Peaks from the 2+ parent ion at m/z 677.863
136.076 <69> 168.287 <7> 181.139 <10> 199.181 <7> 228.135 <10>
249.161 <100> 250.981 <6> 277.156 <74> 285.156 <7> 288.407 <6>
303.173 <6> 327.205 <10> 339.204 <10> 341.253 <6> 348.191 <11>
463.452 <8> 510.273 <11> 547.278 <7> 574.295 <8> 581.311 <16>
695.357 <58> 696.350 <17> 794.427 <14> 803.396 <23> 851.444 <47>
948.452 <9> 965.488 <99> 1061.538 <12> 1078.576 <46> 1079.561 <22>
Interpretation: YLINGVNANNTR[Label:13C(6)], probability 99%
PTMs: a heavy SILAC label on R12
Formula: C51[13C]6H93N19O19
Theoretical neutral mass: 1353.7096 Da
Share of listed intensity explained: 79%
Cleavages seen: 8 of 11
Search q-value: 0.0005
Protein match: Structural maintenance of chromosomes protein 2 (SMC2, O95347)
Protein positions: 115-126
Taxon: Homo sapiens
Measured neutral mass: 1353.711 Da
Assignments:
* 136.076 = Y immonium
* 181.139 = y1
* 228.135 = internal IN
* 249.161 = a2
* 277.156 = b2
* 285.156 = internal ING
* 510.273 = y4
* 581.311 = y5
* 695.357 = y6
* 794.427 = y7
* 851.444 = y8
* 948.452 = y9-17
* 965.488 = y9
* 1061.538 = y10-17
* 1078.576 = y10

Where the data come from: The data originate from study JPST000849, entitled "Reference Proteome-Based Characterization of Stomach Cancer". Species sampled: Homo sapiens. Recorded for this sample: strain: MKN-74; material: cells; health: stomach cancer; fraction: fraction 7. enzyme=trypsin. Instrument = Q Exactive; fragmentation = HCD.